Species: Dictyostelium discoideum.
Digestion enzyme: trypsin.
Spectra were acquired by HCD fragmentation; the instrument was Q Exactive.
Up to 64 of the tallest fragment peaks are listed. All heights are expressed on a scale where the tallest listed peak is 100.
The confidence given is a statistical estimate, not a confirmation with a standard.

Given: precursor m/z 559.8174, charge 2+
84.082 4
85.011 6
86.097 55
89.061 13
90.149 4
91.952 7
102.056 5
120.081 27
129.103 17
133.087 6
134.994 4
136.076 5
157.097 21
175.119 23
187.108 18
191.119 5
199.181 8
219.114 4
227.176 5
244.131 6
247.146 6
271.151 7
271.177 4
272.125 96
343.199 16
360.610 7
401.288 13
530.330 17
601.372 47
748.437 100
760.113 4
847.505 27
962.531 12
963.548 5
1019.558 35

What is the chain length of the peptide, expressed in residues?
The peptide has 10 residues.

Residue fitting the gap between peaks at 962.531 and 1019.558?
The match is glycine (G): gap 57.027, residue mass 57.021.

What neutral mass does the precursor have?
It is 1117.620 Da, since (m/z − 1.00728) × 2 gives that value.

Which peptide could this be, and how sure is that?
1) VGDVFAEIIR, confident

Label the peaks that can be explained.
imm L/I at 86.097 | imm E at 102.056 | imm F at 120.081 | a2 at 129.103 | b2 at 157.097 | y1 at 175.119 | internal FA-CO at 191.119 | internal II-CO at 199.181 | internal FA at 219.114 | internal II at 227.176 | a3 at 244.131 | internal VF at 247.146 | y2-NH3 at 271.177 | b3 at 272.125 | y3 at 401.288 | y4 at 530.330 | y5 at 601.372 | y6 at 748.437 | y7 at 847.505 | y8 at 962.531 | y9 at 1019.558

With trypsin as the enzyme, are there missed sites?
None were missed.

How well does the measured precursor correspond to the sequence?
The deviation from the calculated m/z of 559.8139 is +6.3 ppm.